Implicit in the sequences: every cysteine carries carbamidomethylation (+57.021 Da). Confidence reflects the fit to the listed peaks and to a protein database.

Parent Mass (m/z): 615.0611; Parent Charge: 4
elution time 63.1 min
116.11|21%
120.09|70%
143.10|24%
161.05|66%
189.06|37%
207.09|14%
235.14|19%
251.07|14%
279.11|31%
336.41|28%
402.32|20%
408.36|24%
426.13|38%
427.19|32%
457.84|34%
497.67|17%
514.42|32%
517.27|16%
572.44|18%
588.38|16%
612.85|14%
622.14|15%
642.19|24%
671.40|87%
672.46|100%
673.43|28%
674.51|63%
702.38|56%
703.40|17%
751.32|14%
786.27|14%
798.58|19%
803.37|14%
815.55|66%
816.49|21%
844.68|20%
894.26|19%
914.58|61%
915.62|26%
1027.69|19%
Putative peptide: TSFTPHVDCGDNVIVINADKVR (confidence 99%)
Modified residues: only the fixed ones
Molecular formula: C105H169N31O35S
Precursor mass error: +1.4 ppm
Explained intensity: 62%
Cleavages seen: 12 of 21
From protein: 50S ribosomal protein L13 (rplM, A0ABU5LQK4)
Location: 47-68
Observed mass: 2456.215 Da
Peak identities: 671.40 is b6; 120.09 is imm(F); 815.55 is y7; 161.05 is a2; 674.51 is y18^3+; 914.58 is y8; 702.38 is y6; 189.06 is b2; 457.84 is y8^2+; 336.41 is b6^2+; 915.62 is y8 isotope; 408.36 is y7^2+ or y11-H2O^3+; 642.19 is y17^3+; 816.49 is y7 isotope; 844.68 is y15^2+; 402.32 is y3; 894.26 is y16^2+; 1027.69 is y9; 703.40 is y6 isotope; 588.38 is y5; 517.27 is y4

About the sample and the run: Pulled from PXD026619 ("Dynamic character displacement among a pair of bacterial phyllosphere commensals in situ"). Species listed for the study: Rhizobium sp. Leaf68 and Sphingomonas sp. Leaf257. The proteins had been digested by trypsin. Recorded with HCD fragmentation (instrument: Orbitrap Fusion). Fragment m/z values are accurate only to about 0.5.